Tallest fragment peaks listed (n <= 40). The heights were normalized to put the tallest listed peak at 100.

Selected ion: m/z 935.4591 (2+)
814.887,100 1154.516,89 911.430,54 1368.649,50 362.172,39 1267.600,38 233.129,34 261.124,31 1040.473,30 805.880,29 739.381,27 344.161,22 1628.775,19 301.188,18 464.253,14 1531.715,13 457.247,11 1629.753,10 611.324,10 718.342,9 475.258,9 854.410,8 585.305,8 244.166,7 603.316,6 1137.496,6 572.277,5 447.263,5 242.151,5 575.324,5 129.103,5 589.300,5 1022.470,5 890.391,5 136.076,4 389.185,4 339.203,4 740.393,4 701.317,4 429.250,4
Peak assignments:
- 244.166: y2 +PK
- 301.188: y3 +G
- 464.253: y4 +Y
- 611.324: y5 +F
- 739.381: y7 +GA
- 854.410: y8 +D
- 911.430: y9 +G
- 1040.473: y10 +E
- 1154.516: y11 +N
- 1267.600: y12 +I
- 1368.649: y13 +T
- 1531.715: y14 +Y
- 1628.775: y15 +P
- 814.887: y15(2+)
- 242.151: b3 +AGI
- 339.203: b4 +P
- 603.316: b6 +YT
- 129.103: y1-18
- 1022.470: y10-18
- 1137.496: y11-17
- 805.880: y15-18(2+)
- 585.305: b6-18
- 575.324: a6
- 233.129: internal PY-28
- 261.124: internal PY
- 344.161: internal PYT-18
- 362.172: internal PYT
- 475.258: internal IPYT
- 589.300: internal PYTIN
- 718.342: internal PYTINE
- 136.076: imm(Y)
First choice: AGIPYTINEGDGAFYGPK
Confidence in the match: near certain
Lower-ranked matches: n/a
Elemental formula: C86H124N20O27 | Monoisotopic mass: 1868.8945 Da | Mass error: +4.9 ppm | Share of listed intensity explained: 93% | Bond coverage: 13 of 17 | Protein match: Threonine--tRNA ligase (thrS, Q728R5) | Position in protein: 446-463 | Species: Nitratidesulfovibrio vulgaris | Neutral mass: 1868.904 Da

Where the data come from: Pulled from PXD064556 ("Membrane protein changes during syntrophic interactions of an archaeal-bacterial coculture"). The study's record names Nitratidesulfovibrio vulgaris str. Hildenborough and Methanococcus maripaludis S2. Conditions of this sample: material: whole cells; medium: CCMA medium, anaerobic, 37 °C; time: stationary phase. Digestion was done with trypsin. Instrument: Orbitrap Exploris 480 (fragmentation by HCD).